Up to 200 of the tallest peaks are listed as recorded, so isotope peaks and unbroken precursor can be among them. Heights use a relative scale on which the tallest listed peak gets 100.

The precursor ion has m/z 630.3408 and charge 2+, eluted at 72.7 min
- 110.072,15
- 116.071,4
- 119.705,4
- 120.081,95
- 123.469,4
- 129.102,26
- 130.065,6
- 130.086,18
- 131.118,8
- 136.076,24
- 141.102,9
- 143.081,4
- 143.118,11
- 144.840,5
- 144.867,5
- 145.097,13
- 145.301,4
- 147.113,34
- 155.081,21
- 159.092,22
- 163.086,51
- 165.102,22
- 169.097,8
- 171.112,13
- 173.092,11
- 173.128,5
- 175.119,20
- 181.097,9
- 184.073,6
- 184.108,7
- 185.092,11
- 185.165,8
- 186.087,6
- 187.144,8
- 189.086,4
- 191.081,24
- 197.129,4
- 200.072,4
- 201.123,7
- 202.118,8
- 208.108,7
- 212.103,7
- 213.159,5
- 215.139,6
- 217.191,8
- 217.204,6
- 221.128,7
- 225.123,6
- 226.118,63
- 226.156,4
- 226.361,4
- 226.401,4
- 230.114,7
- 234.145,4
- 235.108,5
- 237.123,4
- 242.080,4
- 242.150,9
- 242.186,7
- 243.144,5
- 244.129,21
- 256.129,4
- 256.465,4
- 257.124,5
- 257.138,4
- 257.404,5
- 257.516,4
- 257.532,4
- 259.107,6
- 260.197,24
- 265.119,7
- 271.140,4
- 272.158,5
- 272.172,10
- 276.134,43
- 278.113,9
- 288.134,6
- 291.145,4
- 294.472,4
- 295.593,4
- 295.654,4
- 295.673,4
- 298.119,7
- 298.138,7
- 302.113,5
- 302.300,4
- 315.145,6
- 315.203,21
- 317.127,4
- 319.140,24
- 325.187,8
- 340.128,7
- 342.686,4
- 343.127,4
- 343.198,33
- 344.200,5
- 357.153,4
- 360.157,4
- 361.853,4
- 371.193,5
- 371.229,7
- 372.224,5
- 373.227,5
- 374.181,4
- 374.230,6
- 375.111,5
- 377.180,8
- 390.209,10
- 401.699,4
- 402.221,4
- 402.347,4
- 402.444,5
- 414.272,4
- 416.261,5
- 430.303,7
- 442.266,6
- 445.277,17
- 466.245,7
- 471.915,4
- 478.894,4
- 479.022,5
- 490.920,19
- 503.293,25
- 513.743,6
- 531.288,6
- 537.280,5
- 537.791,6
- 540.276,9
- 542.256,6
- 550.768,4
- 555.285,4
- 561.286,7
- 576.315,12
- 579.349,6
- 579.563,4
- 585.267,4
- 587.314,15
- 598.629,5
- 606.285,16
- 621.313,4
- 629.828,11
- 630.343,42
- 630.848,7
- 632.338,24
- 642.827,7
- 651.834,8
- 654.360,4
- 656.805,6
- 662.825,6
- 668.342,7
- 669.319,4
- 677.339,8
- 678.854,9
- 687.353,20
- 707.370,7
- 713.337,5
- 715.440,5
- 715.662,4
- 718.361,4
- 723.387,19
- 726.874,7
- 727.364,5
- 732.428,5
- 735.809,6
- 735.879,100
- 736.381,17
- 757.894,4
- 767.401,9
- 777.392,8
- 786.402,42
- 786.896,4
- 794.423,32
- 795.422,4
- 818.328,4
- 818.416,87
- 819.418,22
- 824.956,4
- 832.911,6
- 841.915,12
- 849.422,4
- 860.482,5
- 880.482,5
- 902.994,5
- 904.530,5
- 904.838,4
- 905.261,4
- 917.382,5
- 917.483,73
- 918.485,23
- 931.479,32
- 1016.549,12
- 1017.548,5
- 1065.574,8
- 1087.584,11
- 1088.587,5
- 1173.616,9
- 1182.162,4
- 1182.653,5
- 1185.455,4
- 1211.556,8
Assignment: ATAVVWELQSR 0.99
PTMs: none
Molecular formula: C56H90N16O17
Mass error: +0.0 ppm
Share of listed intensity explained: 28%
Cleavages seen: 8 of 10
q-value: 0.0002
From protein: assimilatory sulfite reductase (NADPH) (A0A0F7SGE2)
Residues: 72-82
Annotation: 145.097 [a2+] | 155.081 [b2-H2O+] | 159.092 [W immonium] | 173.092 [b2+] | 175.119 [y1+] | 226.118 [b3-H2O+] | 244.129 [b3+] | 272.158 [int TAV] | 315.203 [a4+] | 325.187 [b4-H2O+] | 343.198 [b4+] | 344.200 [b4+ iso1] | 371.193 [int ELQ] | 371.229 [int TAVV] | 390.209 [y3+] | 414.272 [a5+] | 442.266 [b5+] | 503.293 [y4+] | 630.343 [prec++] | 630.848 [prec++ iso1] | 632.338 [y5+] | 818.416 [y6+] | 819.418 [y6+ iso1] | 917.483 [y7+] | 918.485 [y7+ iso1] | 1016.549 [y8+] | 1017.548 [y8+ iso1] | 1087.584 [y9+] | 1088.587 [y9+ iso1]

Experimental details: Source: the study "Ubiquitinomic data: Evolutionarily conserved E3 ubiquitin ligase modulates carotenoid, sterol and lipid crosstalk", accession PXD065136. The sample was obtained from Phaffia rhodozyma. Digestion enzyme: trypsin. The instrument was Q Exactive HF-X, and the fragmentation method was HCD.